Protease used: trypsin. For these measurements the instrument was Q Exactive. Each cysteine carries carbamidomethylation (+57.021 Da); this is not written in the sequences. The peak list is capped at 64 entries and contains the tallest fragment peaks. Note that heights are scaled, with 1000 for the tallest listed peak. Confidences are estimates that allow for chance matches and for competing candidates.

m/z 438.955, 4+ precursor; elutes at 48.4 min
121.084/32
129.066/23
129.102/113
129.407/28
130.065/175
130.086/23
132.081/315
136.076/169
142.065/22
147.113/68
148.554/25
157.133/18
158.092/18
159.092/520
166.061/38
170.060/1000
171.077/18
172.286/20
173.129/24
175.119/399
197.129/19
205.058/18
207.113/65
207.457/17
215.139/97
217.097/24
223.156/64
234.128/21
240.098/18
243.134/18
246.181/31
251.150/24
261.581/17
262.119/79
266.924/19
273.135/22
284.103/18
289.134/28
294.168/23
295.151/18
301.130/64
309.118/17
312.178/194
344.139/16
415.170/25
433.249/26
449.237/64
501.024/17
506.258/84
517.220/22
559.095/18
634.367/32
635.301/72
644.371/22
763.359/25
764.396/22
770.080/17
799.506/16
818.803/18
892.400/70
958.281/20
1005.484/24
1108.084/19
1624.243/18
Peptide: WFNYHLEQEGHHR, probability 90%; alternatively WNFYHLEQEGHHR, probability 5%
These differ by one swap of neighbours.
Molecular formula: C80H105N25O21
Theoretical neutral mass: 1751.7917 Da
Bond coverage: 8 of 12
Precursor neutral mass: 1751.791 Da
Residues the ladder does not order: W1-H5
Ions assigned, assuming the first:
175.119	y1
312.178	y2
449.237	y3
506.258	y4
635.301	y5
763.359	y6
892.400	y7
1005.484	y8
158.092	y1-NH3
294.168	y2-H2O
295.151	y2-NH3
415.170	internal NYH
136.076	Y immonium
159.092	W immonium